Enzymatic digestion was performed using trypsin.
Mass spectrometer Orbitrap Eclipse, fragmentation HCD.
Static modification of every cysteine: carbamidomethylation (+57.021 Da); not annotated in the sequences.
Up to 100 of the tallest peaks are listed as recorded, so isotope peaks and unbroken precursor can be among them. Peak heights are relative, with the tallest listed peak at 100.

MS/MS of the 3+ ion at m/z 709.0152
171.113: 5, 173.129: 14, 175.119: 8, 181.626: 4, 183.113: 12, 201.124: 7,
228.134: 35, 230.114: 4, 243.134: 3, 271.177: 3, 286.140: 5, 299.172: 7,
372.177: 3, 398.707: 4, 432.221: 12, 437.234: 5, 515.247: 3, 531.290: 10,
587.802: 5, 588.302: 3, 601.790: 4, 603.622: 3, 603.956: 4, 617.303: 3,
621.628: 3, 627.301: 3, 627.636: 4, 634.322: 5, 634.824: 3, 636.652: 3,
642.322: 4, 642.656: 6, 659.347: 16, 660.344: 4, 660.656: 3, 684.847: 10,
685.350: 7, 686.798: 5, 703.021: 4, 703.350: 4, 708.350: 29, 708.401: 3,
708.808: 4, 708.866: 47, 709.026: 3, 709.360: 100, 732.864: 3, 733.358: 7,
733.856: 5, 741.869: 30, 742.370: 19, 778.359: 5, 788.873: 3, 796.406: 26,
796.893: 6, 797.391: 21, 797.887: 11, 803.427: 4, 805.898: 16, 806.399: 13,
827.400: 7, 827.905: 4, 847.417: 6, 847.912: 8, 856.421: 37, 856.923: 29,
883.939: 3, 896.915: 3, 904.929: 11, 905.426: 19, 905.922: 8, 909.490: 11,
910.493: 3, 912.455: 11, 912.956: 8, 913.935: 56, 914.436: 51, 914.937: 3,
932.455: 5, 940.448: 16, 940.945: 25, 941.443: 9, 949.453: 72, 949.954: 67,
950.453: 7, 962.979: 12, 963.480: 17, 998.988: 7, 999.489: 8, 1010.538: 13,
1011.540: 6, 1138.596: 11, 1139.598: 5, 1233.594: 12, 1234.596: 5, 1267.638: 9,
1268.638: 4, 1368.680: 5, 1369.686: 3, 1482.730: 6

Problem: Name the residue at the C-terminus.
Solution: Arginine, i.e. R.

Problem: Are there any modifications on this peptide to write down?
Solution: Negative.

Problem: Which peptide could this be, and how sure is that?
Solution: GAVADTQNTEQTLHQVQER [secure]

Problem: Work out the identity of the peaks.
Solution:
171.113: internal-AV
175.119: y1
228.134: b3
230.114: internal-TQ
271.177: a4
286.140: internal-VAD
299.172: b4
398.707: y6++
432.221: y3
515.247: b6
531.290: y4
634.322: y10++
634.824: y10++ isotope
642.322: y5-NH3
659.347: y5
684.847: y11++
685.350: y11++ isotope
732.864: y12-H2O++
733.358: y12-NH3++
733.856: y12-NH3++ isotope
741.869: y12++
742.370: y12++ isotope
788.873: b15-H2O++
796.406: y6
796.893: y13-H2O++
797.391: y13-NH3++
797.887: y13-NH3++ isotope
805.898: y13++
806.399: y13++ isotope
847.417: b16++
847.912: y14-NH3++
856.421: y14++
856.923: y14++ isotope
904.929: y15-H2O++
905.426: y15-NH3++
905.922: y15-NH3++ isotope
909.490: y7
910.493: y7 isotope
913.935: y15++
914.436: y15++ isotope
914.937: y15++ 2nd isotope
940.448: y16-H2O++
940.945: y16-NH3++
941.443: y16-NH3++ isotope
949.453: y16++
949.954: y16++ isotope
950.453: y16++ 2nd isotope
998.988: y17++
999.489: y17++ isotope
1010.538: y8
1011.540: y8 isotope
1138.596: y9
1139.598: y9 isotope
1267.638: y10
1268.638: y10 isotope
1368.680: y11
1369.686: y11 isotope
1482.730: y12

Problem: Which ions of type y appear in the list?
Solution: y1, y3, y4, y5, y6, y7, y8, y9, y10, y11, y12, y13, y14, y15, y16 and y17.

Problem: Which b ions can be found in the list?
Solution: b3, b4, b6 and b16.

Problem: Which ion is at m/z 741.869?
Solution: m/z 741.869 is identified as y12++, representing the last 12 residues (NTEQTLHQVQER), charge 2+.